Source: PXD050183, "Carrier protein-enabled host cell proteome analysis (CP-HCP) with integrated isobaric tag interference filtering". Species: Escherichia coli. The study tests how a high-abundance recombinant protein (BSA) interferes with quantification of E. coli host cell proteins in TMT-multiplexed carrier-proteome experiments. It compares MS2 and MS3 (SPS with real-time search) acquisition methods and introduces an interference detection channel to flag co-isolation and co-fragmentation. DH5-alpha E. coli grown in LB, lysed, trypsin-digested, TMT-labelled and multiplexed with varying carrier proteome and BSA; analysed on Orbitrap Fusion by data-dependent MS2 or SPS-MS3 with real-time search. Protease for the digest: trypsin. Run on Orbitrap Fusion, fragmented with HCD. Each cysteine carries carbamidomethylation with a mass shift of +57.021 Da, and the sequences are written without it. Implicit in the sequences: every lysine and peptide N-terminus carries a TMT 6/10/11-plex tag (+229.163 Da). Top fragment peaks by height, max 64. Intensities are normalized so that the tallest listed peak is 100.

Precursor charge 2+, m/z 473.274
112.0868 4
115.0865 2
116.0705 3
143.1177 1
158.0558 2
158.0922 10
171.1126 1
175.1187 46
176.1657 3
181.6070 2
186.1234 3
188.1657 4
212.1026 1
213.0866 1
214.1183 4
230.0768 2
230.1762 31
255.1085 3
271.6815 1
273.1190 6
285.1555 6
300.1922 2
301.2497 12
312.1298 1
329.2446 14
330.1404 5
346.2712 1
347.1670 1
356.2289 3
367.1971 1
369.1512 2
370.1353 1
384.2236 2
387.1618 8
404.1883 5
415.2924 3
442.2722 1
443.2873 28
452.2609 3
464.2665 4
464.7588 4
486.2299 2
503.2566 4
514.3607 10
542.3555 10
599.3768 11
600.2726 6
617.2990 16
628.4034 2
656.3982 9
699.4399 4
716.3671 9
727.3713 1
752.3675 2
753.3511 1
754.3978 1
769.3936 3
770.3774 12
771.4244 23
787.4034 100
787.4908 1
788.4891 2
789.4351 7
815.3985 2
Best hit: VNVGGDR 0.99
Mods: only the fixed ones
Calculated mass: 944.5242 Da
Bonds covered: 6 of 6
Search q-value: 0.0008
From protein: Phenylalanine--tRNA ligase beta subunit (pheT, Q8XE32)
Observed mass: 944.533 Da
Stretches of unproven order: none
Peak labels:
- 175.1187: y1
- 347.1670: y3
- 404.1883: y4
- 503.2566: y5
- 617.2990: y6
- 329.2446: b1
- 443.2873: b2
- 542.3555: b3
- 599.3768: b4
- 656.3982: b5
- 771.4244: b6
- 158.0922: y1-NH3
- 273.1190: y2-NH3
- 330.1404: y3-NH3
- 387.1618: y4-NH3
- 486.2299: y5-NH3
- 600.2726: y6-NH3
- 754.3978: b6-NH3
- 301.2497: a1
- 415.2924: a2
- 514.3607: a3
- 628.4034: a5
- 464.2665: precursor-H2O²⁺
- 464.7588: precursor-NH3²⁺
- 186.1234: int(NV-CO)
- 214.1183: int(NV)
- 230.0768: int(GGD)
- 112.0868: immonium R-NH3